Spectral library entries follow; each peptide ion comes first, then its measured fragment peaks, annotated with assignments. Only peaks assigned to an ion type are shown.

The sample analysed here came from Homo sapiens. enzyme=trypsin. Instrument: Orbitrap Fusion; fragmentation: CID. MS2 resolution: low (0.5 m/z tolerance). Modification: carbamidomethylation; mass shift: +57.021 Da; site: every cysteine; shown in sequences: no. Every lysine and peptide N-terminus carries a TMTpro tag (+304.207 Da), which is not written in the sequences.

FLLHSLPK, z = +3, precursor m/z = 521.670
m/z 408.44 (25) b4 2+; m/z 443.47 (9) y5 2+;
m/z 451.58 (51) y1; m/z 499.53 (100) b6-H2O 2+ or y6 2+;
m/z 508.42 (50) b6 2+; m/z 515.82 (49) parent-H2O 3+;
m/z 548.40 (78) y2; m/z 549.38 (16) y2 iso1;
m/z 565.64 (5) b2; m/z 661.53 (6) y3;
m/z 678.61 (9) b3; m/z 748.55 (8) y4;
m/z 885.54 (8) y5
Posterior probability: 0.99

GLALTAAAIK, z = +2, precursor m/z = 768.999
m/z 451.34 (100) y1; m/z 452.35 (21) y1 iso1;
m/z 475.38 (24) b2; m/z 546.38 (37) b3;
m/z 564.38 (54) y2; m/z 635.42 (36) y3;
m/z 659.47 (58) b4; m/z 706.50 (42) y4;
m/z 759.73 (64) parent-H2O 2+; m/z 777.47 (22) y5;
m/z 831.53 (29) b6; m/z 832.43 (17) b6 iso1;
m/z 878.63 (35) y6; m/z 879.60 (21) y6 iso1;
m/z 902.60 (38) b7; m/z 973.59 (81) b8;
m/z 974.51 (23) b8 iso1; m/z 991.71 (39) y7;
m/z 1062.71 (28) y8; m/z 1086.74 (69) b9;
m/z 1087.74 (23) b9 iso1
Posterior probability: 0.99

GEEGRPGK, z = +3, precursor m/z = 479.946
m/z 303.29 (10) y3 2+; m/z 362.17 (3) b1;
m/z 409.87 (100) y5 2+; m/z 417.35 (54) b5 2+;
m/z 451.30 (3) y1; m/z 491.28 (12) b2;
m/z 492.31 (2) b2 iso1; m/z 508.33 (3) y2;
m/z 592.36 (2) a3; m/z 605.39 (31) y3;
m/z 606.40 (6) y3 iso1; m/z 620.36 (38) b3;
m/z 621.32 (8) b3 iso1
Posterior probability: 0.99

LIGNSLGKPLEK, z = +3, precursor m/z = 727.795
m/z 418.27 (22) b1; m/z 451.34 (24) y1;
m/z 452.44 (7) y1 iso1; m/z 531.29 (14) b2;
m/z 580.37 (10) y2; m/z 640.43 (14) y6 2+;
m/z 702.56 (14) b4; m/z 703.52 (7) b4 iso1;
m/z 721.74 (20) parent-H2O 3+; m/z 789.61 (11) b5;
m/z 790.57 (100) y4; m/z 791.52 (31) y4 iso1;
m/z 801.48 (11) b10 2+; m/z 825.91 (37) y10 2+;
m/z 865.85 (24) b11 2+; m/z 882.72 (63) y11 2+;
m/z 902.62 (12) b6; m/z 1391.92 (7) b8
Posterior probability: 0.99